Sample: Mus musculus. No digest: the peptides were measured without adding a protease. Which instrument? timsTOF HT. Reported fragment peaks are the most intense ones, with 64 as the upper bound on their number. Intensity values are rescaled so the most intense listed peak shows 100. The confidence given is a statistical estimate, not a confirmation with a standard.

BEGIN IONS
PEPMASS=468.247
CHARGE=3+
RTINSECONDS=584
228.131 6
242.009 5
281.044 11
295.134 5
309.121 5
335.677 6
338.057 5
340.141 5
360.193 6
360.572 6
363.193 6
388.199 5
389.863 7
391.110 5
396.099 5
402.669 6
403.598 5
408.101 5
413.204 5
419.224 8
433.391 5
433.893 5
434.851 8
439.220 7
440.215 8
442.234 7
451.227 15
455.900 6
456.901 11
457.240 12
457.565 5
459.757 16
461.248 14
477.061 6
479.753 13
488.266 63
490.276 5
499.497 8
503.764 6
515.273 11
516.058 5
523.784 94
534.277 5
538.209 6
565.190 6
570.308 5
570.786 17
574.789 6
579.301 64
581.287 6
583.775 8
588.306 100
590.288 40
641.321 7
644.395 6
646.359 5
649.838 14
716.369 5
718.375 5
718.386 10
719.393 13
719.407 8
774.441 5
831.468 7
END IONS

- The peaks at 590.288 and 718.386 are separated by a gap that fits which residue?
  The residue matching the gap of 128.098 is lysine (K), residue mass 128.095.

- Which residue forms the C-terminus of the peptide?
  N, asparagine.

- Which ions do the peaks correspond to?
  461.248	y4
590.288	y5
718.386	y6
831.468	y7
459.757	y8(2+)
488.266	y9(2+)
523.784	y10(2+)
588.306	y11(2+)
228.131	b2
479.753	y9-NH3(2+)
515.273	y10-NH3(2+)
579.301	y11-H2O(2+)

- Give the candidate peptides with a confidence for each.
  NLEAGSLKETRAN
Probability correct: 99%
Also possible: none

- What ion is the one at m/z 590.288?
  The ion at m/z 590.288 is y5, corresponding to the last 5 residues (ETRAN), charge 1+.

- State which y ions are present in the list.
  y4, y5, y6, y7, y8, y9, y10 and y11.

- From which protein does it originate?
  Fibrillin-1 (Fbn1, Q61554), residues 28 to 40.

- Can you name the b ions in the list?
  b2.